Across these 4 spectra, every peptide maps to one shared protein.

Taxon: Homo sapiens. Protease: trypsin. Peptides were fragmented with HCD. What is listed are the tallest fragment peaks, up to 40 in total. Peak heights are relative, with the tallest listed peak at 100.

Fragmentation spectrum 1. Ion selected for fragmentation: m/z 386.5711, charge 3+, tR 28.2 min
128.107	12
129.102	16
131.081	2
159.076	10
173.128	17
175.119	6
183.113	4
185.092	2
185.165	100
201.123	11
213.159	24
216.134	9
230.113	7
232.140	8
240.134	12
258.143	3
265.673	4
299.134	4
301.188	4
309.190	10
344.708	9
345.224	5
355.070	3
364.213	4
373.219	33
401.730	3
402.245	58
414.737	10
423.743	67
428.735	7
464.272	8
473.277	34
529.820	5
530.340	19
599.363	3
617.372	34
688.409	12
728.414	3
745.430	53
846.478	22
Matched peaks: 175.12 = y1, 232.14 = y2, 345.22 = y3, 402.25 = y4, 530.34 = y5, 265.67 = y5++, 617.37 = y6, 309.19 = y6++, 688.41 = y7, 344.71 = y7++, 745.43 = y8, 373.22 = y8++, 846.48 = y9, 423.74 = y9++, 473.28 = y10++, 529.82 = y11++, 213.16 = b2, 599.36 = y6-H2O, 364.21 = y8-H2O++, 414.74 = y9-H2O++, 464.27 = y10-H2O++, 185.17 = a2, 131.08 = internal TG-CO, 159.08 = internal TG, 173.13 = internal VT-CO, 183.11 = internal VT-H2O, 201.12 = internal VT, 216.13 = internal SK, 230.11 = internal TGA, 240.13 = internal VTG-H2O, 258.14 = internal VTG
Leading candidate: VIVTGASKGIGR
Est. probability: 99%
Close rivals: none

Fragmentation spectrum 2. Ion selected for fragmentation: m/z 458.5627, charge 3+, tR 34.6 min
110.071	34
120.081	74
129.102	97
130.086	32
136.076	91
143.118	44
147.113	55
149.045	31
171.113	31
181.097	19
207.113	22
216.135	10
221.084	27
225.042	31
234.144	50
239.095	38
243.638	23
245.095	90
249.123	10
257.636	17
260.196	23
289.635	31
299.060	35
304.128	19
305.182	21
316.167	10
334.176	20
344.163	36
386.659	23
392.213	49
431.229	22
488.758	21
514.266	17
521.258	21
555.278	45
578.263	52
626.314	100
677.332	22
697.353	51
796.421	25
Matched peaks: 147.11 = y1, 234.14 = y2, 305.18 = y3, 392.21 = y4, 555.28 = y5, 626.31 = y6, 697.35 = y7, 796.42 = y8, 171.11 = b2, 334.18 = b3, 431.23 = b4, 578.26 = b5, 677.33 = b6, 129.10 = y1-H2O, 130.09 = y1-NH3, 216.14 = y2-H2O, 316.17 = b3-H2O, 514.27 = b5-CH4SO, 143.12 = a2, 245.10 = internal PM(ox), 344.16 = internal PM(ox)V, 136.08 = immonium Y
Leading candidate: VAYPM(ox)VAAYSASK
Est. probability: 99%
Close rivals: none

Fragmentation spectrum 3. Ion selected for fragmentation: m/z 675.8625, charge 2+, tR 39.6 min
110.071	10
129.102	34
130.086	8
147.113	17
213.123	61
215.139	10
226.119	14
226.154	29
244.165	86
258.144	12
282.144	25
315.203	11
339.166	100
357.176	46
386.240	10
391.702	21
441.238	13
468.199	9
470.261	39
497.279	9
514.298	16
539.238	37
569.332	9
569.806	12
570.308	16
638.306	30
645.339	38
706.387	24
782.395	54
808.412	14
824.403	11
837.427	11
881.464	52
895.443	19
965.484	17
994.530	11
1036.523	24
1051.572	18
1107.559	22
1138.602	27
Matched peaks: 147.11 = y1, 244.17 = y2, 315.20 = y3, 386.24 = y4, 514.30 = y5, 645.34 = y6, 782.40 = y7, 391.70 = y7++, 881.46 = y8, 441.24 = y8++, 1051.57 = y10, 1138.60 = y11, 569.81 = y11++, 213.12 = b2, 357.18 = b4, 470.26 = b5, 569.33 = b6, 706.39 = b7, 837.43 = b8, 965.48 = b9, 1036.52 = b10, 1107.56 = b11, 129.10 = y1-H2O, 130.09 = y1-NH3, 226.15 = y2-H2O, 282.14 = b3-H2O, 339.17 = b4-H2O, 258.14 = internal SGI, 468.20 = internal HMQA, 110.07 = immonium H, 570.31 = y11++ M+1
Leading candidate: (ac)-AVSGIVHMQAAPK
Est. probability: 99%
Close rivals: none

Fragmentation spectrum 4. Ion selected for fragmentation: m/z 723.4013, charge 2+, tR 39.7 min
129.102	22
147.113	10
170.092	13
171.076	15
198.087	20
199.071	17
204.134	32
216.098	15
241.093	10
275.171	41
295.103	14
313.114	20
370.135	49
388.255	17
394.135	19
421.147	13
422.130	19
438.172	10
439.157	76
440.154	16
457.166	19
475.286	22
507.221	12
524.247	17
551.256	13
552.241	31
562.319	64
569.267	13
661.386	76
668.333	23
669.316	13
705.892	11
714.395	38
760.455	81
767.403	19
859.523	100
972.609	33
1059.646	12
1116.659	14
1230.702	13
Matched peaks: 147.11 = y1, 204.13 = y2, 275.17 = y3, 388.26 = y4, 475.29 = y5, 562.32 = y6, 661.39 = y7, 760.46 = y8, 859.52 = y9, 972.61 = y10, 1059.65 = y11, 1116.66 = y12, 1230.70 = y13, 216.10 = b2, 129.10 = y1-H2O, 198.09 = b2-H2O, 199.07 = b2-NH3, 313.11 = b3-NH3, 370.14 = b4-NH3, 457.17 = b5-NH3, 569.27 = b6-H2O, 668.33 = b7-H2O, 669.32 = b7-NH3, 767.40 = b8-H2O, 714.40 = p-H2O++
Leading candidate: QSNGSIVVVSSLAGK
Est. probability: 99%
Close rivals: none

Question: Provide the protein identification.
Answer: 11-beta-hydroxysteroid dehydrogenase 1 (HSD11B1, P28845).

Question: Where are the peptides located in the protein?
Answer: VIVTGASKGIGR (37-48), QSNGSIVVVSSLAGK (160-174), VAYPMVAAYSASK (175-187), AVSGIVHMQAAPK (226-238).

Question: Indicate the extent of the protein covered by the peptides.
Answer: The protein has 292 residues and they cover 53 of them (18%).